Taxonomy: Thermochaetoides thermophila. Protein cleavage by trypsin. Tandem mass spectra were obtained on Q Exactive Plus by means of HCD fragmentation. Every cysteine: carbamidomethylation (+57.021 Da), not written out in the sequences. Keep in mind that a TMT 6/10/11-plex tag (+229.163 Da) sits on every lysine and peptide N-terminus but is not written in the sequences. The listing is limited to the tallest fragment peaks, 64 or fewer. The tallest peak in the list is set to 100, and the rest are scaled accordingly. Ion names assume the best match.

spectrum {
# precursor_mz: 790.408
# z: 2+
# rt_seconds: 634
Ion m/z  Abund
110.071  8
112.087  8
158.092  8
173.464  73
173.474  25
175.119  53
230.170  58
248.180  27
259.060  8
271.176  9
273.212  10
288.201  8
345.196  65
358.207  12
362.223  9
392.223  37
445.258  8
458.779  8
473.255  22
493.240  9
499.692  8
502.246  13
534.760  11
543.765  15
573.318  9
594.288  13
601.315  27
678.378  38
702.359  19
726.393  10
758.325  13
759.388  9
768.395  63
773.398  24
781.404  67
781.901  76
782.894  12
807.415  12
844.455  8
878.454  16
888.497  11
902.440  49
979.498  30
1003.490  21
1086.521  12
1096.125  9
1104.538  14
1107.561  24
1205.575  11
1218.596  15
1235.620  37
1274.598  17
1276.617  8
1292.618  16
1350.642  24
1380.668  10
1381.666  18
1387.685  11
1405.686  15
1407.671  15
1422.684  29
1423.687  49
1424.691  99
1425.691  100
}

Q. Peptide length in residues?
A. A total of 12 residues.

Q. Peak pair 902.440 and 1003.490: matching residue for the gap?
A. A residue mass of 101.048, that of threonine (T), matches the observed gap of 101.050.

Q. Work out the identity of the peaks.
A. 781.901 [parent-NH3++], 781.404 [parent-H2O++], 345.196 [b(1)+], 230.170 [whole tag], 175.119 [y(1)+], 902.440 [b(6)+], 678.378 [y(6)+], 1235.620 [y(11)+], 979.498 [y(9)+], 601.315 [b(3)+], 1107.561 [y(10)+], 773.398 [b(5)+], 473.255 [b(2)+], 1003.490 [b(7)+], 702.359 [b(4)+], 1274.598 [b(10)-H2O+], 878.454 [y(8)+], 1292.618 [b(10)+], 1218.596 [y(11)-NH3+], 1405.686 [b(11)+], 1104.538 [b(8)+], 807.415 [y(7)+], 358.207 [y(3)-NH3+], 1086.521 [b(8)-H2O+], 1387.685 [b(11)-H2O+], 1205.575 [b(9)+], 573.318 [a(3)+], 271.176 [y(2)-NH3+], 288.201 [y(2)+], 158.092 [y(1)-NH3+], 112.087 [Imm-R-NH3], 445.258 [a(2)+]

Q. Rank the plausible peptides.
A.
  DQQTAETTTSLR [secure]

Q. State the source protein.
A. 60S ribosomal protein L13 (CTHT_0045000, G0S992, Chaetomium thermophilum), residues 141 to 152.

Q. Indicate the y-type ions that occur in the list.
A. y1, y2, y6, y7, y8, y9, y10 and y11.

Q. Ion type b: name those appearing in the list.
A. b1, b2, b3, b4, b5, b6, b7, b8, b9, b10 and b11.

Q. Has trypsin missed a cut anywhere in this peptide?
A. Missed cleavages: none.